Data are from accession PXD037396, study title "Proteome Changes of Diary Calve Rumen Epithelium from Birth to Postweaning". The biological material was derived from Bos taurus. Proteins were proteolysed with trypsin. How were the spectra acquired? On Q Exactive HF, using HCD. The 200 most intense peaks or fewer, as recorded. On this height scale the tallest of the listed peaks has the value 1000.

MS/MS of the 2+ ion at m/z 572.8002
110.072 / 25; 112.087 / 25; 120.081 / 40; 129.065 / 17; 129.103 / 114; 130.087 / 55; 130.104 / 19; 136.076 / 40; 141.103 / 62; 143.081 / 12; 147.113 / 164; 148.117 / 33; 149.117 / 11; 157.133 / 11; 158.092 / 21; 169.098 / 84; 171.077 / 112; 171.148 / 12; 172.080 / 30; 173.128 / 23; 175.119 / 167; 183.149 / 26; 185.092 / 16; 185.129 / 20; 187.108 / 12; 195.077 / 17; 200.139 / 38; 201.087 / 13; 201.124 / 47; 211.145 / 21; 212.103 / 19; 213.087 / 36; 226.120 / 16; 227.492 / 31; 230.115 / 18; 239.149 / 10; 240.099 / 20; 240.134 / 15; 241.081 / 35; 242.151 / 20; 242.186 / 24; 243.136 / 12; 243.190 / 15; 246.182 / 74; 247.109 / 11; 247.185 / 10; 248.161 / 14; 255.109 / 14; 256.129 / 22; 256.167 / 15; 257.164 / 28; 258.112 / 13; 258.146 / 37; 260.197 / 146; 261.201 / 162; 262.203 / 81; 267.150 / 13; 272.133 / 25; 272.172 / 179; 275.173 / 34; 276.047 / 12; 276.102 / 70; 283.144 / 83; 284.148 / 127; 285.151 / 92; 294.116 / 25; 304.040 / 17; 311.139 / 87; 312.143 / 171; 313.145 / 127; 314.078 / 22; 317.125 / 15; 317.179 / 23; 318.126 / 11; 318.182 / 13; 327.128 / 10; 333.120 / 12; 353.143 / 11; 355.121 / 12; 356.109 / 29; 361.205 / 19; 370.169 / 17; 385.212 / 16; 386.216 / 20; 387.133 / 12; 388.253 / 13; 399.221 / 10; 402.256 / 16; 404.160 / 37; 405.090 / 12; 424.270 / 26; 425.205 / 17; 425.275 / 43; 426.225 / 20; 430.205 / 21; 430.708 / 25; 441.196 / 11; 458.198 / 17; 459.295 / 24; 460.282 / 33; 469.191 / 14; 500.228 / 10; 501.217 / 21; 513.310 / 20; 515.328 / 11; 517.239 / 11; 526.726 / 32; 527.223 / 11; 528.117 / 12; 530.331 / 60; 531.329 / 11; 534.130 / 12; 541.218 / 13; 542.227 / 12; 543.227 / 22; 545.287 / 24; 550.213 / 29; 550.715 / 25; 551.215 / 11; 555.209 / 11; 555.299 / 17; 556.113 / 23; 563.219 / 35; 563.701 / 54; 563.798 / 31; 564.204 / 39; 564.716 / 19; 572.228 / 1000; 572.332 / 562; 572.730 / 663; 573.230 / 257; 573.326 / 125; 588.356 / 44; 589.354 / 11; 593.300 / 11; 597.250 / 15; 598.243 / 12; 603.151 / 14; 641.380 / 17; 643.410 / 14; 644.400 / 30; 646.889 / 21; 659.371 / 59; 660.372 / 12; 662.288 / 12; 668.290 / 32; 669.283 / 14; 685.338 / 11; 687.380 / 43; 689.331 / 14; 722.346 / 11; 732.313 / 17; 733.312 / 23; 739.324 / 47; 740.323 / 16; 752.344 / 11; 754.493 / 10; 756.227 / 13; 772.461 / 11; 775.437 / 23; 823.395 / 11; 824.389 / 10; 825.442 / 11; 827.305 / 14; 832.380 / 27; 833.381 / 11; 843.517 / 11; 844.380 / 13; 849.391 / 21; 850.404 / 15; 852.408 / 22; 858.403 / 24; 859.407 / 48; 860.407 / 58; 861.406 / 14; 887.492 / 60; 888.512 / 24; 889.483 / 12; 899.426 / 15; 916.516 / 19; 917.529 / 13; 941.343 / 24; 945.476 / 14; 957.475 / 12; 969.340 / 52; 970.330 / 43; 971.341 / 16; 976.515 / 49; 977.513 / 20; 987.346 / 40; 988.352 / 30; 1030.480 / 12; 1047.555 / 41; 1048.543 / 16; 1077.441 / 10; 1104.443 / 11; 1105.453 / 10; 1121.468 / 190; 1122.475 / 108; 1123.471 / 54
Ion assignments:
m/z 147.11: y1
m/z 275.17: y2
m/z 388.25: y3
m/z 459.30: y4
m/z 530.33: y5
m/z 659.37: y6
m/z 772.46: y7
m/z 887.49: y8
m/z 258.11: b2
m/z 129.10: y1-H2O
m/z 130.09: y1-NH3
m/z 257.16: y2-H2O
m/z 258.15: y2-NH3
m/z 513.31: y5-NH3
m/z 240.10: b2-H2O
m/z 241.08: b2-NH3
m/z 356.11: b3-NH3
m/z 469.19: b4-NH3
m/z 597.25: b5-H2O
m/z 598.24: b5-NH3
m/z 668.29: b6-H2O
m/z 669.28: b6-NH3
m/z 739.32: b7-H2O
m/z 852.41: b8-H2O
m/z 230.12: a2
m/z 563.80: prec-H2O^2
m/z 130.10: y1-H2O M+1
m/z 148.12: y1 M+1
m/z 660.37: y6 M+1
m/z 740.32: b7-H2O M+1
Interpretation: QEDLEAALQK
Reliability: almost certain
PTMs: none
Chemical formula: C48H81N13O19
Monoisotopic mass: 1143.5772 Da
Precursor error: +7.6 ppm
Explained intensity: 12%
Protein: Keratin, type II cytoskeletal 7 (KRT7, Q29S21)
Species: Bos taurus
Observed mass: 1143.586 Da